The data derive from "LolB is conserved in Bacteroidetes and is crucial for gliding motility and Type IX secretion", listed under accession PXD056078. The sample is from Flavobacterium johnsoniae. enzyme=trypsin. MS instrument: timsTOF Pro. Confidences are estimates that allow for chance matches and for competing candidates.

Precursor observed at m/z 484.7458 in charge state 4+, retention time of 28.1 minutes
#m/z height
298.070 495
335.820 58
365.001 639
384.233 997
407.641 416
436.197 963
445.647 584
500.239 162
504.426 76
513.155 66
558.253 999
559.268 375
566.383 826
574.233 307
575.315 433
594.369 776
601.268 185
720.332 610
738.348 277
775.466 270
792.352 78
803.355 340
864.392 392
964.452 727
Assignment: LRNPIYSETAAYGHMGR
Chance of being right: 0.90
Modifications: none
Calculated mass: 1934.9421 Da
Share of listed intensity explained: 23%
Bonds covered: 4 of 16
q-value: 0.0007
Protein match: S-adenosylmethionine synthase (metK, A5FJU1)
Position in protein: 359-375
Measured neutral mass: 1934.954 Da
Fragment matches:
m/z 500.24: y4
m/z 720.33: y6
m/z 384.23: b3
m/z 594.37: b5